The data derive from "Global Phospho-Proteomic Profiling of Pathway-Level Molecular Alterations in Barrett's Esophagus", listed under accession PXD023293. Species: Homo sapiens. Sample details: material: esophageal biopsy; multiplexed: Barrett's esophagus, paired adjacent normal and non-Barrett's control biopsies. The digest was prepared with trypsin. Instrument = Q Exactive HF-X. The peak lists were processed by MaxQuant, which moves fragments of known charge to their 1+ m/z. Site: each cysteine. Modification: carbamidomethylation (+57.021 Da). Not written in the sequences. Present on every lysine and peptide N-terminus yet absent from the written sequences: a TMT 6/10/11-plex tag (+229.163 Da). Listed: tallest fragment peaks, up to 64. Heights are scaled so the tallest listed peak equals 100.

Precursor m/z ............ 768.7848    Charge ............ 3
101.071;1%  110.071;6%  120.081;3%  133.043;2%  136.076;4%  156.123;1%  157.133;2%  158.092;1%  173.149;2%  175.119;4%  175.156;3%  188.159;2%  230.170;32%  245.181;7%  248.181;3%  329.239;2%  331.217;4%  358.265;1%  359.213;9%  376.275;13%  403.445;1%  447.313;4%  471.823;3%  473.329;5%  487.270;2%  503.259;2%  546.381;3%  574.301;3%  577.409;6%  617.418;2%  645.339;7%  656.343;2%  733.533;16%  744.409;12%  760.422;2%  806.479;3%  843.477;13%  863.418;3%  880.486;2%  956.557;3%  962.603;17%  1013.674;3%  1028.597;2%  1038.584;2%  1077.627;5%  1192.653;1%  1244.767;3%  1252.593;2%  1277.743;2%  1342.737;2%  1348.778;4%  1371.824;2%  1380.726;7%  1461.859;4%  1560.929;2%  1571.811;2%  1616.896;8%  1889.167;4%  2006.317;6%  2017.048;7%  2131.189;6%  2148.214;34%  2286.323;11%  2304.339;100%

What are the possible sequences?
1) EQSAVVLATVDNDKK (prob. 99%)

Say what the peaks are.
- 101.07: Q immonium
- 230.17: whole tag
- 331.22: a1
- 358.27: y1-H2O
- 359.21: b1
- 376.28: y1
- 487.27: b2
- 574.30: b3
- 645.34: b4
- 733.53: y2
- 744.41: b5
- 843.48: b6
- 956.56: b7
- 962.60: y4
- 1077.63: y5
- 1277.74: y7
- 1342.74: b11
- 1348.78: y8
- 1461.86: y9
- 1560.93: y10
- 1571.81: b13
- 2304.34: precursor

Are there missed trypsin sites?
Total missed: 1 (after K14).

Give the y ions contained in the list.
y1, y2, y4, y5, y7, y8, y9 and y10.